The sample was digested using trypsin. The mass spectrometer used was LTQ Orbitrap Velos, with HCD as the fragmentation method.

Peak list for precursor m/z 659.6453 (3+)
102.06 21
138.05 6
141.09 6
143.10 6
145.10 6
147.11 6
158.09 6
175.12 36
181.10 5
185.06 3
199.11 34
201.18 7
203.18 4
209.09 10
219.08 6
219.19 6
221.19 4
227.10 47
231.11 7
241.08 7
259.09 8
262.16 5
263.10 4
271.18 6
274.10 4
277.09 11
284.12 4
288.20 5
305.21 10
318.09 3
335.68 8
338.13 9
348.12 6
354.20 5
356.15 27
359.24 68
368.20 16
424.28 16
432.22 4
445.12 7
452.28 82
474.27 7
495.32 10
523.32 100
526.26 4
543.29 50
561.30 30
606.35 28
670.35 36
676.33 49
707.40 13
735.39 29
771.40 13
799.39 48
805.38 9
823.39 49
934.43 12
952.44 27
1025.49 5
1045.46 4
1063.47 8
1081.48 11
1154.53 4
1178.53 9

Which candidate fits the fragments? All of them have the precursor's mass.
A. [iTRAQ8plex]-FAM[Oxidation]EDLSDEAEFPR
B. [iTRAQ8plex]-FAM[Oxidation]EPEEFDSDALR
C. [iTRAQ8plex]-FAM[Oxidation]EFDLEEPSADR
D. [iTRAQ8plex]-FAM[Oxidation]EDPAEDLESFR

It's B: [iTRAQ8plex]-FAM[Oxidation]EPEEFDSDALR.

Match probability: 99%
Ion assignments:
* 102.06 = immonium E
* 158.09 = y1-NH3
* 175.12 = y1
* 199.11 = internal EP-CO
* 209.09 = internal EP-H2O
* 219.08 = internal AM[Oxidation]
* 227.10 = internal EP
* 241.08 = internal EE-H2O
* 259.09 = internal EE
* 263.10 = internal FD
* 271.18 = y2-NH3
* 274.10 = internal SDA
* 277.09 = internal M[Oxidation]E
* 288.20 = y2
* 305.21 = whole tag
* 318.09 = internal DSD
* 338.13 = internal EPE-H2O
* 348.12 = internal AM[Oxidation]E
* 356.15 = internal EPE
* 359.24 = y3
* 424.28 = a1
* 452.28 = b1
* 474.27 = y4
* 495.32 = a2
* 523.32 = b2
* 543.29 = y5-H2O
* 561.30 = y5
* 606.35 = b3-CH4SO
* 670.35 = b3
* 676.33 = y6
* 735.39 = b4-CH4SO
* 771.40 = a4
* 799.39 = b4
* 805.38 = y7-H2O
* 823.39 = y7
* 934.43 = y8-H2O
* 952.44 = y8
* 1025.49 = b6
* 1063.47 = y9-H2O
* 1081.48 = y9
* 1154.53 = b7
* 1178.53 = y10